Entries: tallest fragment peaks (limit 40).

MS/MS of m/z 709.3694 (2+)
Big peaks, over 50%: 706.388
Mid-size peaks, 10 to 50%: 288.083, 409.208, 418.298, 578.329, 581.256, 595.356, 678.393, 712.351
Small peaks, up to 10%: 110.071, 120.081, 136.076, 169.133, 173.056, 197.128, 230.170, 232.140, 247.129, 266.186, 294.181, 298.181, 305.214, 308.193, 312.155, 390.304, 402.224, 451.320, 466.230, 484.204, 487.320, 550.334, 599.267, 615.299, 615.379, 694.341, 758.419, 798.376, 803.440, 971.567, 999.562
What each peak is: 706.388 is b3, 578.329 is b2, 712.351 is y7, 418.298 is b1, 678.393 is a3, 581.256 is internal-PPVDGD, 409.208 is internal-PPVD, 288.083 is internal-DGD, 615.299 is y6, 294.181 is internal-PPV, 484.204 is internal-PVDGD, 169.133 is internal-PV-CO, 312.155 is internal-PVD, 390.304 is a1, 305.214 is whole tag, 173.056 is internal-DG, 550.334 is a2, 247.129 is y2, 803.440 is b4, 694.341 is y7-H2O, 197.128 is internal-PV, 999.562 is b6, 466.230 is internal-PPVDG, 971.567 is a6
First choice: [+304.2071]-LC[+57.0215]QPPVDGDL 99%
Molecular formula: C55[13C]7H101N13[15N]2O20S
Mass error: -0.1 ppm
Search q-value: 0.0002
Observed mass: 1416.724 Da
Stretches of unproven order: P5-V6, D7-G8, D9-L10

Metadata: In terms of species, the sample is from Rattus norvegicus. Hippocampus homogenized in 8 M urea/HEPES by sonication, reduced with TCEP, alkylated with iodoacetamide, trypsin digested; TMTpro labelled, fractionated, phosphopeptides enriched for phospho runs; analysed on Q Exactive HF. Conditions of this sample: material: hippocampus; time: young adult (8 weeks old at start); tmt mix: ethanol gavage and water gavage rats; fraction: 17. Digestion: trypsin. Spectrometer: Q Exactive HF.